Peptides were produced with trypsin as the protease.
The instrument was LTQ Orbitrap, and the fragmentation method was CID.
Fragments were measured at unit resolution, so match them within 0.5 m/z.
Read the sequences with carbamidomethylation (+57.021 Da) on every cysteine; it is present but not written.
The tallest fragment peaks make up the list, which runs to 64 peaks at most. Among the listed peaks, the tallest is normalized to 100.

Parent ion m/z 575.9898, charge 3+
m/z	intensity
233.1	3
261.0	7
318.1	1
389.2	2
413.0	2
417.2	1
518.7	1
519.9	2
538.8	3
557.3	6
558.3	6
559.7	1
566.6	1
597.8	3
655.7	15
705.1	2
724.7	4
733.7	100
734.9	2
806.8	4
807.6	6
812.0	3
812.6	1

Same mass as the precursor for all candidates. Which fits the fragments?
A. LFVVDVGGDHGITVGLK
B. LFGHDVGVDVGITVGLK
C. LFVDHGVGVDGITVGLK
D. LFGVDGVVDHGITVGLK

D. Matched b and y ions per candidate: 7 for A, 8 for B, 7 for C and 10 for D.

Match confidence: 99%
Annotation: 597.8 [y12++] | 806.8 [y16++] | 261.0 [b2] | 233.1 [a2] | 655.7 [y13++ or b13++] | 733.7 [y15++ or b15++]